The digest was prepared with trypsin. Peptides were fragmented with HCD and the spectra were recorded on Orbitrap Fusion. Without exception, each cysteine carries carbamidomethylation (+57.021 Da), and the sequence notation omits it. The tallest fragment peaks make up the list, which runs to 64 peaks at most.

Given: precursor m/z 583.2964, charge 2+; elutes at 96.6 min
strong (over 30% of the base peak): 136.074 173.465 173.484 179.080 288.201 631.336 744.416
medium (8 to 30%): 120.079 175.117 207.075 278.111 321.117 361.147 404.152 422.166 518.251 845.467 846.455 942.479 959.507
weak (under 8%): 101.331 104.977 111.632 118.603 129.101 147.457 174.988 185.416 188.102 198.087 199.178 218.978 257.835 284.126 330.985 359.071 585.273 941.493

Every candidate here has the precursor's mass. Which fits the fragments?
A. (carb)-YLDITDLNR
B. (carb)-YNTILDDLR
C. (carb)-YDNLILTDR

Answer: B

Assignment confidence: 0.85
Peak identities: [(136.07, "imm(Y)"), (175.12, "y1"), (179.08, "a1"), (207.08, "b1"), (288.20, "y2"), (321.12, "b2"), (404.15, "b3-H2O"), (422.17, "b3"), (518.25, "y4"), (631.34, "y5"), (744.42, "y6"), (845.47, "y7"), (941.49, "y8-H2O"), (942.48, "y8-NH3"), (959.51, "y8")]